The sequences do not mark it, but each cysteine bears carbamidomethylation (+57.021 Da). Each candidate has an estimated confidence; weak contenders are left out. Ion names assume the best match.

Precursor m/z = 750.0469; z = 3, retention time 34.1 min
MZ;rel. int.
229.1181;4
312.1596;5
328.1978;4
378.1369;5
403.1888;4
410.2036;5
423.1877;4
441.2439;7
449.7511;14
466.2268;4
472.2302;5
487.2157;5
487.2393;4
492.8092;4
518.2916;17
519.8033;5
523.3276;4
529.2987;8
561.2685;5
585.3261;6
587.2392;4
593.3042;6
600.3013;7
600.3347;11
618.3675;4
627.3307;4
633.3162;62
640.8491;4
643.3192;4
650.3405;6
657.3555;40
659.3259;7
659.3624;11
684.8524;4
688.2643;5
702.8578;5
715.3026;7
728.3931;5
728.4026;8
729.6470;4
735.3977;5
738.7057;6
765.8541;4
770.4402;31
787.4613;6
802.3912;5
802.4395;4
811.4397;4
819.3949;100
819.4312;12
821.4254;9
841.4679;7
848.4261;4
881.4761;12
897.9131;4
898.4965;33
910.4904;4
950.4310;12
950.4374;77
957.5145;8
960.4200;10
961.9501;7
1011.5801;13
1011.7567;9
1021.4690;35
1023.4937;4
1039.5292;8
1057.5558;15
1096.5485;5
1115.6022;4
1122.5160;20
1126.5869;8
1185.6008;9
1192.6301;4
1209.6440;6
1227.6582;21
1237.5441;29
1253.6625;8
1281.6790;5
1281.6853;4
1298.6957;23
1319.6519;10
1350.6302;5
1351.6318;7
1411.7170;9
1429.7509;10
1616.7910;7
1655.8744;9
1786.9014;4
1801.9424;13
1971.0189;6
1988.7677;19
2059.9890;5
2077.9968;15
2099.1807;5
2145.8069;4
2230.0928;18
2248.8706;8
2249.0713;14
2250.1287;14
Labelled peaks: 229.1181 is int LD, 328.1978 is y3-H2O, 410.2036 is y7++, 441.2439 is b8-NH3++, 449.7511 is b8++, 518.2916 is y5, 529.2987 is b5, 633.3162 is y6, 640.8491 is b12-H2O++, 657.3555 is b6, 770.4402 is b7, 819.3949 is y7, 881.4761 is b8-NH3, 898.4965 is b8, 950.4374 is y8, 1011.5801 is b9, 1021.4690 is y9, 1039.5292 is y18++, 1122.5160 is y10, 1209.6440 is b11-H2O, 1227.6582 is b11, 1237.5441 is y11, 1281.6790 is b12-NH3, 1298.6957 is b12, 1350.6302 is y12, 1351.6318 is y12 isotope, 1411.7170 is b13-H2O, 1429.7509 is b13, 2059.9890 is y18-H2O, 2077.9968 is y18
Leading candidate: GIKTEQLQLDTAMWDTAQAK - 0.99
Formula: C97H158N26O33S
Error: -0.7 ppm
Intensity explained: 57%
Bonds covered: 12 of 19
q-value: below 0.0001
Protein: D-galactose/methyl-galactoside binding periplasmic protein MglB (mglB, P0AEE5)
Position in protein: 193-212
Species: Escherichia coli
Precursor neutral mass: 2247.119 Da
Order not shown by the fragments: G1-I2, K3-E5, T16-K20

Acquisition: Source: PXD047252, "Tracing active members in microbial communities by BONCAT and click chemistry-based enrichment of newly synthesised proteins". Organisms in this study: Saccharomyces cerevisiae and Escherichia coli str. K-12 substr. W3110. The sample: extract: newly synthesised protein eluate (amino acid-blocked streptavidin beads). Protein cleavage by trypsin. Source instrument: Bruker Daltonics timsTOF series.